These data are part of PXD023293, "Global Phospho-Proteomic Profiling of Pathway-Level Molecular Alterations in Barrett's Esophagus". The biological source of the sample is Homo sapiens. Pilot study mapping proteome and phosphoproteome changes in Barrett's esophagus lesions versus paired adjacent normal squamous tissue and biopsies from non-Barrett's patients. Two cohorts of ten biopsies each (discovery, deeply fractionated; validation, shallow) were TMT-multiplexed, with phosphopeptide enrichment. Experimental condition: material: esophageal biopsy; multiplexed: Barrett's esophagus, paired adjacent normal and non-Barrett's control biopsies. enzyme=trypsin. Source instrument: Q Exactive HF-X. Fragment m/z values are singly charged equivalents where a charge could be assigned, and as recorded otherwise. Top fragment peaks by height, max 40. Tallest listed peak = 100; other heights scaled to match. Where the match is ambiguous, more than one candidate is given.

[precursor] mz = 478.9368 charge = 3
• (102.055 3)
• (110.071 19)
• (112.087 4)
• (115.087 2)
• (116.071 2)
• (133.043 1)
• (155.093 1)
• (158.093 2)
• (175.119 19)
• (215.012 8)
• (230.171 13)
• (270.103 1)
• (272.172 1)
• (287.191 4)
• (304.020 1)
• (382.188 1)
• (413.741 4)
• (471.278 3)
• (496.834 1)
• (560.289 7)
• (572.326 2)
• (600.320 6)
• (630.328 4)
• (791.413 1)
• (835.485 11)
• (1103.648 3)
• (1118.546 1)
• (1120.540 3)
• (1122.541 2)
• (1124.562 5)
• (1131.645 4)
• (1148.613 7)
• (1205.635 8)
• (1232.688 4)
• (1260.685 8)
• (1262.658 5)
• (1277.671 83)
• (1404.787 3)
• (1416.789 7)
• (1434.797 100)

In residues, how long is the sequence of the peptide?
9 residues in total.

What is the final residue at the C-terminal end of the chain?
Arginine [R].

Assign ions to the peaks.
[(102.055, "E immonium"), (112.087, "R-NH3 immonium"), (158.093, "y1-NH3"), (175.119, "y1"), (230.171, "intact tag"), (287.191, "b1"), (471.278, "b3"), (572.326, "a4"), (600.320, "b4"), (835.485, "y5"), (1103.648, "a7"), (1131.645, "b7"), (1148.613, "y8"), (1232.688, "a8"), (1260.685, "b8"), (1434.797, "precursor")]

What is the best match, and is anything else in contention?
{"[TMT6plex]-GPSESSK[TMT6plex]ER": "98%"}